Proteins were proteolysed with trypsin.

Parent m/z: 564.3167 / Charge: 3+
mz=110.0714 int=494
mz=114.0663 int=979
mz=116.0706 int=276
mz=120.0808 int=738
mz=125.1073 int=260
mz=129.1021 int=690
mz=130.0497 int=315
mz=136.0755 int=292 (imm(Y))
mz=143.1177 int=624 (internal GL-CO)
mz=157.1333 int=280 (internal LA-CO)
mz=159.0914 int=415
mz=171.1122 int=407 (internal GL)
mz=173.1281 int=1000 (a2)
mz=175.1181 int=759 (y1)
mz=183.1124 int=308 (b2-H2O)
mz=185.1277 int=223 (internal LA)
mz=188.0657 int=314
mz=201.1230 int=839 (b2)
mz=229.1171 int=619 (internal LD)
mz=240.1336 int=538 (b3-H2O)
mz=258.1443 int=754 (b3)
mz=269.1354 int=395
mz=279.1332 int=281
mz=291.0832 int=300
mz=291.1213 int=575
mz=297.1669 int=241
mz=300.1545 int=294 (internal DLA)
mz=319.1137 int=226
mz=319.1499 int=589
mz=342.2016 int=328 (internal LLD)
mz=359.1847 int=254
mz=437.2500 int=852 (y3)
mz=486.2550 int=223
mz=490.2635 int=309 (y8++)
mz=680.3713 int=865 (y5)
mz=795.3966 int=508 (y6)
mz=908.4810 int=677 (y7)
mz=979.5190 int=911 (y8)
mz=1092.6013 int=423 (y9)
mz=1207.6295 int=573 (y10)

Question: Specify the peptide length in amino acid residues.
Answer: Residue count: 15.

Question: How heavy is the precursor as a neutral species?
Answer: Multiplying (m/z − 1.00728) by 3 gives a neutral mass of 1689.928 Da.

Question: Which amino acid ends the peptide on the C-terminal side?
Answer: Arginine (R).

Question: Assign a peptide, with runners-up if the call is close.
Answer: LSGLLDLALDKDYVR
Estimated confidence: 0.99
Alternative assignments: none

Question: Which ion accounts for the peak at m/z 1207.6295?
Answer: m/z 1207.6295 is identified as y10, representing the last 10 residues (DLALDKDYVR), charge 1+.

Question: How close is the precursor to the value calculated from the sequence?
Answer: The theoretical value, m/z 564.3173, yields a relative error of -1.1 ppm.